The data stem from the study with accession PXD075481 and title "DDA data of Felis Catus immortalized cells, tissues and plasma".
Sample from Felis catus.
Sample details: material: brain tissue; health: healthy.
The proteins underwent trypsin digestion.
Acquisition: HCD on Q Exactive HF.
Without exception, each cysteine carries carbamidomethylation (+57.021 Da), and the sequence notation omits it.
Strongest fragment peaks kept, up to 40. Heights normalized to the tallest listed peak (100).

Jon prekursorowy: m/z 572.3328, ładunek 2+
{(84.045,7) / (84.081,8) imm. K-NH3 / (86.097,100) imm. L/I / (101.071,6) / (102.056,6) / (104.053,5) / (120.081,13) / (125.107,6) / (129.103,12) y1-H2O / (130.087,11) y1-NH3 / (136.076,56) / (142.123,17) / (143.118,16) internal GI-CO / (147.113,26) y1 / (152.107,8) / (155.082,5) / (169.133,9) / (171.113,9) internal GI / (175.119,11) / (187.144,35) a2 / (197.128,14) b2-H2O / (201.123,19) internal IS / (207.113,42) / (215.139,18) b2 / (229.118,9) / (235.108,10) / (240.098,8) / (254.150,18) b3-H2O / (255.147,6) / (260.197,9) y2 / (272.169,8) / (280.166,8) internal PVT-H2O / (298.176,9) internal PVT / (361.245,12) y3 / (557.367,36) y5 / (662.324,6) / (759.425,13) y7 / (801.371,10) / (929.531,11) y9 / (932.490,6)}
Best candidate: LTGISDPVTIK
Match confidence: confident, 99%
Modified residues: none | Elemental formula: C51H90N12O17 | Calculated mass: 1142.6547 Da | Error: -3.2 ppm | Backbone bonds with an ion: 6 of 10 | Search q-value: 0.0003 | Order not fixed by the main ion series: L1-T2, G3-I4, S5-D6, P7-V8